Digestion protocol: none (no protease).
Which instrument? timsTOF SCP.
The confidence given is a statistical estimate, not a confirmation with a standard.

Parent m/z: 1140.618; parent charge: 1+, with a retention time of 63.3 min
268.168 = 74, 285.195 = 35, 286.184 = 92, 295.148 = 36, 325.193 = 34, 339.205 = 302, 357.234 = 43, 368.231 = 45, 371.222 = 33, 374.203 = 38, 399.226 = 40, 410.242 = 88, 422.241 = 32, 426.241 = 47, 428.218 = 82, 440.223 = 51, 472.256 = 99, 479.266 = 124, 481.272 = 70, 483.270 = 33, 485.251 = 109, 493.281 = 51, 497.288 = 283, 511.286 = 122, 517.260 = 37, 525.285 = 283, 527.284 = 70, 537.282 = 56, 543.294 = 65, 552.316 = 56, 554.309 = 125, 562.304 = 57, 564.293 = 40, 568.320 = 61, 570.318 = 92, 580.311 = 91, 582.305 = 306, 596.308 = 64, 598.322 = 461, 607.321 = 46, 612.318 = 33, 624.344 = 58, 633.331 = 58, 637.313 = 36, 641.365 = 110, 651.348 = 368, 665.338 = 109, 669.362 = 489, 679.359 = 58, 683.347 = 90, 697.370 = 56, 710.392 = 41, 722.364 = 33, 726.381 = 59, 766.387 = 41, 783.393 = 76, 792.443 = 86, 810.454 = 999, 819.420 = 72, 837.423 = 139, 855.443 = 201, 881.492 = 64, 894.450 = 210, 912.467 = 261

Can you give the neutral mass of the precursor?
Using (m/z − 1.00728) × 1, the mass is 1139.611 Da.

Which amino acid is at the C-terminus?
That is leucine or isoleucine (L/I).

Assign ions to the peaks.
| m/z | ion |
|---|---|
| 286.184 | y3 +GPL |
| 472.256 | y4 +W |
| 543.294 | y5 +A |
| 810.454 | y8 +PGL |
| 881.492 | y9 +A |
| 428.218 | b5 |
| 485.251 | b6 +G |
| 598.322 | b7 +L |
| 669.362 | b8 +A |
| 855.443 | b9 +W |
| 912.467 | b10 +G |
| 268.168 | y3-H2O |
| 580.311 | b7-H2O |
| 651.348 | b8-H2O |
| 837.423 | b9-H2O |
| 894.450 | b10-H2O |
| 641.365 | a8 |
| 339.205 | internal APGL |
| 525.285 | internal PGLAW |
| 582.305 | internal PGLAWG |

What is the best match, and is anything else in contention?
{"ATSAPGLAWGPL": "very high, 99%"}